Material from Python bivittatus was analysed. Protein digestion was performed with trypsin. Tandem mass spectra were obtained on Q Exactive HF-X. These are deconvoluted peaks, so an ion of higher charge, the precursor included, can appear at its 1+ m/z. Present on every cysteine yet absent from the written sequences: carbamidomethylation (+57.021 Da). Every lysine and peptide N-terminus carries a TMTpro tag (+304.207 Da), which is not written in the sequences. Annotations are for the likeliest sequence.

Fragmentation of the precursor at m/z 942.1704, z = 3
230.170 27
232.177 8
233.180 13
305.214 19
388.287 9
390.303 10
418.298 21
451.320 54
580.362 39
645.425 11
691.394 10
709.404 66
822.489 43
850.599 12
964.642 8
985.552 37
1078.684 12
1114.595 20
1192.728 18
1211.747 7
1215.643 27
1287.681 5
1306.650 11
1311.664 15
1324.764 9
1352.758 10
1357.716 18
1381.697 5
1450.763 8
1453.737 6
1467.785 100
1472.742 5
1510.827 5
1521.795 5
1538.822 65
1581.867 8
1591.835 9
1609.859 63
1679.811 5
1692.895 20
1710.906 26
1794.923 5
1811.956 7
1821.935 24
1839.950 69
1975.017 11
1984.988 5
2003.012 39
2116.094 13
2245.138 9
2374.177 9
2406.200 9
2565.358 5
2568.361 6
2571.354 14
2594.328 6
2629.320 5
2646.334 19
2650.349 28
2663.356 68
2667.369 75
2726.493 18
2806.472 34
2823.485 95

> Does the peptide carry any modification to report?
Negative.

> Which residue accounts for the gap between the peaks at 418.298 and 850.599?
A residue mass of 432.302, that of lysine (K) with a TMTpro tag, matches the observed gap of 432.301.

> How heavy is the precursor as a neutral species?
2823.489 Da, which is the difference m/z − 1.00728 multiplied by 3.

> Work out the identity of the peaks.
451.320 → y1 +K
580.362 → y2 +E
709.404 → y3 +E
822.489 → y4 +I
985.552 → y5 +Y
1114.595 → y6 +E
1215.643 → y7 +T
1357.716 → y9 +AA
1472.742 → y10 +D
418.298 → b1 +I
850.599 → b2 +K
964.642 → b3 +N
1078.684 → b4 +N
1192.728 → b5 +N
1352.758 → b6 +C
1467.785 → b7 +D
1538.822 → b8 +A
1609.859 → b9 +A
1710.906 → b10 +T
1839.950 → b11 +E
2003.012 → b12 +Y
2116.094 → b13 +I
2245.138 → b14 +E
2374.177 → b15 +E
691.394 → y3-H2O
1450.763 → b7-NH3
1521.795 → b8-NH3
1591.835 → b9-H2O
1692.895 → b10-H2O
1821.935 → b11-H2O
1984.988 → b12-H2O
390.303 → a1
1324.764 → a6
1510.827 → a8
1581.867 → a9
1811.956 → a11
1975.017 → a12
305.214 → cleaved tag

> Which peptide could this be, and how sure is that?
1. IKNNNCDAATEYIEEK, probability 99%

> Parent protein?
Leucine-rich PPR motif-containing protein, mitochondrial (LRPPRC, A0A9F2NB06), residues 1170 to 1185.

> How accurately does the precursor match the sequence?
Calc. m/z 942.1704, error 0.0 ppm.

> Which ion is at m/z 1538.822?
m/z 1538.822: b8, the first 8 residues (IKNNNCDA), charge 1+.

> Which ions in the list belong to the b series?
b1, b2, b3, b4, b5, b6, b7, b8, b9, b10, b11, b12, b13, b14 and b15.